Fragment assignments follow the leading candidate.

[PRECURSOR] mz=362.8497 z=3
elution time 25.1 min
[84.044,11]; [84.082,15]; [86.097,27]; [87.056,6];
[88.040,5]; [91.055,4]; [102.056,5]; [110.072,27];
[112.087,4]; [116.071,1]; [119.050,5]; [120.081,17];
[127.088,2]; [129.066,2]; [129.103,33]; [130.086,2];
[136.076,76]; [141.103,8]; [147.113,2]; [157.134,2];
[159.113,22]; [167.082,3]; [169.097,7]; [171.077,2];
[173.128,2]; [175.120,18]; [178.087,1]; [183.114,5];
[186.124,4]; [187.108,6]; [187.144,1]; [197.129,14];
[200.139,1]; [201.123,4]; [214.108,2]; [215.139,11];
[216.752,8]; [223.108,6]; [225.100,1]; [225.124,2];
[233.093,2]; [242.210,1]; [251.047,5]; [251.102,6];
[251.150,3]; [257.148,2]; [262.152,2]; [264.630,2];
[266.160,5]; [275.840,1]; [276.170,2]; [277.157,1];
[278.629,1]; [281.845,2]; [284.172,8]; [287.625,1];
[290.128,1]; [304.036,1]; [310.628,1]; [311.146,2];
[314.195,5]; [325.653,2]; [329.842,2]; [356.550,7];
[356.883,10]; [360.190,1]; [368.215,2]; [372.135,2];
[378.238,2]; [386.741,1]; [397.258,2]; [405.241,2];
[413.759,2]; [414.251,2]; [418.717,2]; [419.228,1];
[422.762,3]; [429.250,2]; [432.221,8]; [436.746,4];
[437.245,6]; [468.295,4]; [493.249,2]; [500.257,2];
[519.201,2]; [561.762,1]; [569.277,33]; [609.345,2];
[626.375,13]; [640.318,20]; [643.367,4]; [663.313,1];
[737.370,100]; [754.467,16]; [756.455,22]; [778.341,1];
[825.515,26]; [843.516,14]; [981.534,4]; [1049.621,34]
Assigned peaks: y1 +R (175.12), y3 +QE (432.22), y4 +H (569.28), y5 +A (640.32), y6 +P (737.37), y7²⁺ +V (418.72), b2 +YS (251.10), b2-H2O (233.09), b5-H2O (500.26), a2 (223.11), immonium E-H2O (84.04), immonium E (102.06), immonium H (110.07), immonium R-NH3 (112.09), immonium Y (136.08)
Peptide: YSVPAHQER, 99%
Calculated mass: 1085.5254 Da; Error: +1.7 ppm; Cleavages seen: 6 of 8; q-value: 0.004; Protein match: Holocytochrome c-type synthase (HCCS, P53701); Protein positions: 51-59; Organism: Homo sapiens; Stretches of unproven order: Y1-S2, Q7-E8

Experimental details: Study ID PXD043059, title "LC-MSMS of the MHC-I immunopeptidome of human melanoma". Organism(s): Homo sapiens. Sample conditions: extract: MHC class I immunoprecipitated peptides. Prep note: protease digestion skipped. The mass spectrometer was orbitrap.